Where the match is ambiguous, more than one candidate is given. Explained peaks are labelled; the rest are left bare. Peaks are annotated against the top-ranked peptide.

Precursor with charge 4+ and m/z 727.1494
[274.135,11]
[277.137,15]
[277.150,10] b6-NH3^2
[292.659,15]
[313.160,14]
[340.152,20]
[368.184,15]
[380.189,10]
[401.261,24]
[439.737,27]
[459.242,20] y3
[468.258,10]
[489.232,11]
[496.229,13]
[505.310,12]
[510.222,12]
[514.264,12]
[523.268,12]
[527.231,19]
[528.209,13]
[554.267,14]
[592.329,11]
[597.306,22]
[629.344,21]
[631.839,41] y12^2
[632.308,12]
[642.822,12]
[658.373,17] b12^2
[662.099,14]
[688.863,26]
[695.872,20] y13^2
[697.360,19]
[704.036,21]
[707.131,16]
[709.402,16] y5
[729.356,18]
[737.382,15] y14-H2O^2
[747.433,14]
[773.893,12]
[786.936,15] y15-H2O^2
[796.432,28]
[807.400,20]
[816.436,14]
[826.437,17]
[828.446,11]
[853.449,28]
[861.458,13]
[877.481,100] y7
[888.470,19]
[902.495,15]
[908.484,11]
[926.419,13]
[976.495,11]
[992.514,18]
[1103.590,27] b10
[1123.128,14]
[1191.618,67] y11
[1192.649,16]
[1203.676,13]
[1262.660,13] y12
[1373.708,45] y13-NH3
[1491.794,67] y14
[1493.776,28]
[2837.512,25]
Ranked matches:
- SKPGLSWAYLVLVTQAGGSLPALHFHR: 90%
Chemical formula: C136H209N37O34
Backbone bonds with an ion: 9 of 26
Source protein: TBC1 domain family member 17 (Tbc1d17, Q8BYH7)
Position in protein: 131-157
Measured neutral mass: 2904.568 Da
Stretches of unproven order: S1-L10, V11-L12, G17-L20, P21-A22, L23-H24, F25-R27

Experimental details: Material from Mus musculus was analysed. Recorded for this sample: material: sperm from caudal epididymis; time: 8 weeks old; multiplexed genotypes: Tmem232 knockout and wild type. Protein cleavage by trypsin. Note that the instrument was timsTOF Pro. Processing: isotope clusters collapsed and converted to charge 1; other peaks left as measured.